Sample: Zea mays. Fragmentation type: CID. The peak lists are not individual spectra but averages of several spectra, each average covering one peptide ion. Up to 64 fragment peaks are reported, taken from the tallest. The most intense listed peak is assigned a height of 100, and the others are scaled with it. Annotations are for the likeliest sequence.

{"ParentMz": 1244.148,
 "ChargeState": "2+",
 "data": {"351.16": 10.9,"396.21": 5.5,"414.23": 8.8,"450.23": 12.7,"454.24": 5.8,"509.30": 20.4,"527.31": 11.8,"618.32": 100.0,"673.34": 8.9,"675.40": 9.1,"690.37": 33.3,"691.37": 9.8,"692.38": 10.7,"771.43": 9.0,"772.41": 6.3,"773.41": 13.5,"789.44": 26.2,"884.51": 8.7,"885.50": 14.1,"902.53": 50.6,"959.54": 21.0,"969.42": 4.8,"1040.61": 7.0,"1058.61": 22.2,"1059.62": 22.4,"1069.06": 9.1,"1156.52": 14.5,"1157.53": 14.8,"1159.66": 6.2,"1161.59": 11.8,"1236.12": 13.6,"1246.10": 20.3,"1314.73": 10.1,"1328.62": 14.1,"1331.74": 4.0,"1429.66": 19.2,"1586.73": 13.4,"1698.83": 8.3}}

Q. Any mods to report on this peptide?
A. None.

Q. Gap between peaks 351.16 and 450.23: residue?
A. The difference is 99.07, which corresponds to valine (V), residue mass 99.07.

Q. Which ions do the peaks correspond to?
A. 351.16 y3, 450.23 y4, 618.32 y6, 1156.52 y12, 1328.62 y14, 1429.66 y15, 1698.83 y18, 414.23 b4, 527.31 b5, 690.37 b6, 789.44 b7, 902.53 b8, 959.54 b9, 1058.61 b10, 1159.66 b11, 1331.74 b13, 1069.06 b22(2+), 1161.59 b24(2+), 396.21 b4-H2O, 509.30 b5-H2O, 673.34 b6-NH3, 771.43 b7-H2O, 772.41 b7-NH3, 884.51 b8-H2O, 885.50 b8-NH3, 1040.61 b10-H2O, 1314.73 b13-NH3, 691.37 b6+i, 1059.62 b10+i, 1157.53 y12+i

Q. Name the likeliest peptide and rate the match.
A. LVNSIYVLGVTTAGSDHAAPAVNAF [0.99]

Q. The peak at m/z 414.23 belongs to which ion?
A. Assignment for m/z 414.23: b4, i.e. the first 4 residues (LVNS), charge 1+.

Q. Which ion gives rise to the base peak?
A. For m/z 618.32, the assignment is y6: the last 6 residues (PAVNAF), charge 1+.

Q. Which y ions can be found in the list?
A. y3, y4, y6, y12, y14, y15 and y18.